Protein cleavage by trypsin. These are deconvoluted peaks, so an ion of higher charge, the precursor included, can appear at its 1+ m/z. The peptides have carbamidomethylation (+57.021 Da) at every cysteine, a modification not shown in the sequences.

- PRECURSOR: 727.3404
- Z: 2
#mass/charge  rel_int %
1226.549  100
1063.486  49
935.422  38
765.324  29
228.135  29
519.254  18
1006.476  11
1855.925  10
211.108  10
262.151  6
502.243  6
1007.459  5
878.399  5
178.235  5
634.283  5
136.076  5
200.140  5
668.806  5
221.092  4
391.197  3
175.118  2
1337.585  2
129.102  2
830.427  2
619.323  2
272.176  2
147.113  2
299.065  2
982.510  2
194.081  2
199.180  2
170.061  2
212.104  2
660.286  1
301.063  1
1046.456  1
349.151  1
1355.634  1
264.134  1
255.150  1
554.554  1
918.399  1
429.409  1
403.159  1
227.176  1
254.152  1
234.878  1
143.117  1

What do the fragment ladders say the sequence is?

Precursor: m/z 727.3404; charge: 2+; neutral mass: 1452.666 Da.

For the y series, read from the C-terminus and start from water plus a proton (19.018):
y1 175.118: +156.100 = R
y2 262.151: +87.033 = S
y ion 634.283: +372.132 = a gap, left open
y ion 765.324: +131.041 = M
y ion 878.399: +113.075 = L/I
y ion 1006.476: +128.077 = a gap that fits K, or Q, or A + G (order open)
y ion 1226.549: +220.073 = a gap that fits G + Y (order open)
Whole peptide (MH+) minus the last y ion: 227.12 = a gap that fits A + R, or L/I + N, or Q + V (order open)

The b series goes from the N-terminus, and its starting value is a proton (1.007):
b2 228.135: +227.128 = a gap that fits A + R, or L/I + N, or Q + V (order open)
b3 391.197: +163.062 = Y
b ion 519.254: +128.057 = a gap that fits Q, or A + G (order open)
b ion 935.422: +416.168 = a gap, left open
b ion 1063.486: +128.064 = Q
Subtract the last b ion from the whole peptide (MH+, less water): 372.18 = perhaps W + W

Joining the ladders at b 391.197 and y 1006.476: 57.01 = G
Joining the ladders at b 519.254 and y 1006.476: 71.05 = A
Joining the ladders at b 519.254 and y 878.399: 57.03 = G
Joining the ladders at b 935.422 and y 634.283: 115.02 = D
Joining the ladders at b 1063.486 and y 262.151: 129.04 = E

The steps fix (227.128 Da)YGAGLMDQESR, where a mass stands for residues that they leave open. L stands for leucine or isoleucine, which have the same mass.

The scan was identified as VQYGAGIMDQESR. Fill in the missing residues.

- VQ: calculated 227.127, observed 227.128
The whole peptide comes to 1452.667 Da, against 1452.666 measured.

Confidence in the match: confident
Interpreted peaks: 1226.55 = y11, 1063.49 = b10, 935.42 = b9, 765.32 = y6, 228.14 = b2, 519.25 = b5, 1006.48 = y9, 211.11 = b2-17, 262.15 = y2, 878.40 = y7, 634.28 = y5, 136.08 = imm(Y), 200.14 = a2, 668.81 = y12-18^2, 221.09 = int. YG, 391.20 = b3, 175.12 = y1, 1337.59 = y12-17, 1046.46 = b10-17, 349.15 = int. QYG, 918.40 = b9-17